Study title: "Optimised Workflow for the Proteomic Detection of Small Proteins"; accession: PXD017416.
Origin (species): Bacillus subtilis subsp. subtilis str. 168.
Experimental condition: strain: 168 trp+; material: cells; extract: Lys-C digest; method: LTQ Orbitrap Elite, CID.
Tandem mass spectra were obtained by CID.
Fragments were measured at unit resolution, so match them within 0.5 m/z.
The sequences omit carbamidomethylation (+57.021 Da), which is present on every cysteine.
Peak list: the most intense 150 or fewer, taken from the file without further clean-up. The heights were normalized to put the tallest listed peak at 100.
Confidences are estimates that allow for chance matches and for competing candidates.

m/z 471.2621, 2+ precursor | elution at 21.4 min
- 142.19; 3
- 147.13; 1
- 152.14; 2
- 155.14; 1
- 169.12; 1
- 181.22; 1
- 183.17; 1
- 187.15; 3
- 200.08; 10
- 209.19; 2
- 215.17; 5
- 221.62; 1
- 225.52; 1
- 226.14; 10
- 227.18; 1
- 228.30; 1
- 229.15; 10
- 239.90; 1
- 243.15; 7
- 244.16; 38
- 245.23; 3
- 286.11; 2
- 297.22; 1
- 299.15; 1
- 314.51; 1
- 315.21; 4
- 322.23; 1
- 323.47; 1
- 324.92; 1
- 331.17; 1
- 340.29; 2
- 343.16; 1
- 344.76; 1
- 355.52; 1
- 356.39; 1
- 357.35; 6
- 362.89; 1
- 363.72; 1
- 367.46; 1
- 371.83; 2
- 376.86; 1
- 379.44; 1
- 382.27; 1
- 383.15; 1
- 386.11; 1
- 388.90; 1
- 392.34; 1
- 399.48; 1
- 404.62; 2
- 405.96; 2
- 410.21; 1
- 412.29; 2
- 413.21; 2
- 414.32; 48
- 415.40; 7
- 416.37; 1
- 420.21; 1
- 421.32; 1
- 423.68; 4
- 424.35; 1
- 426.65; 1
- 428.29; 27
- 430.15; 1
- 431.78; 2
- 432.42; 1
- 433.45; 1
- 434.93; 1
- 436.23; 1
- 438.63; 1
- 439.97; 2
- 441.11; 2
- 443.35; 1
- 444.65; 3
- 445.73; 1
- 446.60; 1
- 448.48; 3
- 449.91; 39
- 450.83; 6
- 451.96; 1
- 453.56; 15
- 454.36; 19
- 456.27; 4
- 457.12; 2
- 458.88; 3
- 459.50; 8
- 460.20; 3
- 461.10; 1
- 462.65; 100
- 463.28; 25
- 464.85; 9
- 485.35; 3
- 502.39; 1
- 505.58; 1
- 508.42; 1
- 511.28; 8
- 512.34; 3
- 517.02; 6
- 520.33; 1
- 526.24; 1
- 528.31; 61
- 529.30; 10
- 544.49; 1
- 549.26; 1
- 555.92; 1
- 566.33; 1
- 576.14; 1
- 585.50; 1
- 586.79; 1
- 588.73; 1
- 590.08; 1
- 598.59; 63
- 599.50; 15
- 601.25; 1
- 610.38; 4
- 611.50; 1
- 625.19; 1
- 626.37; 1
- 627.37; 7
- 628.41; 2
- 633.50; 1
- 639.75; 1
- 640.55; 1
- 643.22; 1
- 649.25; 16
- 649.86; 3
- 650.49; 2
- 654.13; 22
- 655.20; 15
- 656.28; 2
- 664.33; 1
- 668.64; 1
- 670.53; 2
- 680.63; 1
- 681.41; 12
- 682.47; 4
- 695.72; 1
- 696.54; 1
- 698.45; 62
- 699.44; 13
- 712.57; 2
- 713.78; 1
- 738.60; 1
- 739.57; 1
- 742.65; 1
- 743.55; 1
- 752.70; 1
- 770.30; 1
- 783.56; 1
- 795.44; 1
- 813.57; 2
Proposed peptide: [+43.0058]-RVNDVAPK
Conf.: 85%
Could also be: other (prob. 15%)
Modifications: carbamylation on the N-terminus
Chemical formula: C39H68N14O13
Calculated mass: 940.5090 Da
Precursor mass error: +0.7 ppm
Explained intensity: 46%
Backbone bonds with an ion: 5 of 7
Source protein: Oligosaccharides import ATP-binding protein MsmX (msmX, P94360)
Observed mass: 940.510 Da
Assignments: 244.16 -> y2+, 315.21 -> y3+, 414.32 -> y4+, 529.30 -> y5+, 200.08 -> b1+, 528.31 -> b4+, 627.37 -> b5+, 698.45 -> b6+, 226.14 -> y2-H2O+, 610.38 -> b5-NH3+, 681.41 -> b6-NH3+, 462.65 -> prec-H2O++, 415.40 -> y4+ iso1, 611.50 -> b5-NH3+ iso1, 628.41 -> b5+ iso1, 682.47 -> b6-NH3+ iso1, 699.44 -> b6+ iso1